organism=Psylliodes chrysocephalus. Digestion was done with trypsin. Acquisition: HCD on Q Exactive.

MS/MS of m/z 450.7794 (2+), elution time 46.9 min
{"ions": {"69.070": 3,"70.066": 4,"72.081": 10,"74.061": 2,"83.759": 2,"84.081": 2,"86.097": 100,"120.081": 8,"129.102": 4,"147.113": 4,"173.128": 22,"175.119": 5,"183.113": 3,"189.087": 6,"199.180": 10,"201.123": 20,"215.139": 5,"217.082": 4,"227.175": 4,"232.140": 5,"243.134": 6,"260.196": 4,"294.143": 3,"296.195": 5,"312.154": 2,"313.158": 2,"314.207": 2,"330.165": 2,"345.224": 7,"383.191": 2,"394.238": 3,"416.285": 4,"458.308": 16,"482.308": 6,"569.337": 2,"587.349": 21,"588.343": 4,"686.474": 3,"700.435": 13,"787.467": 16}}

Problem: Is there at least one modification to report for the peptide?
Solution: No, none to report.

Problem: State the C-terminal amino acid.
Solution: R (arginine).

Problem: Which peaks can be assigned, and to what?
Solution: 175.119 is y(1) | 232.140 is y(2) | 345.224 is y(3) | 458.308 is y(4) | 587.349 is y(5) | 700.435 is y(6) | 787.467 is y(7) | 394.238 is y(7)^2 | 201.123 is b(2) | 314.207 is b(3) | 569.337 is y(5)-H2O | 183.113 is b(2)-H2O | 296.195 is b(3)-H2O | 173.128 is a(2) | 199.180 is internal LL-CO | 215.139 is internal IE-CO | 227.175 is internal LL | 243.134 is internal IE | 312.154 is internal SIE-H2O | 330.165 is internal SIE | 86.097 is immonium L/I

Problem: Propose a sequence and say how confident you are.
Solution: ISIELLGR
Confidence: very high, 99%
Alternatives: none found

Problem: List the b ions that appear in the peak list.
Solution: b2 and b3.

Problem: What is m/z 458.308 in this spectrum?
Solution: m/z 458.308: y(4), the last 4 residues (LLGR), charge 1+.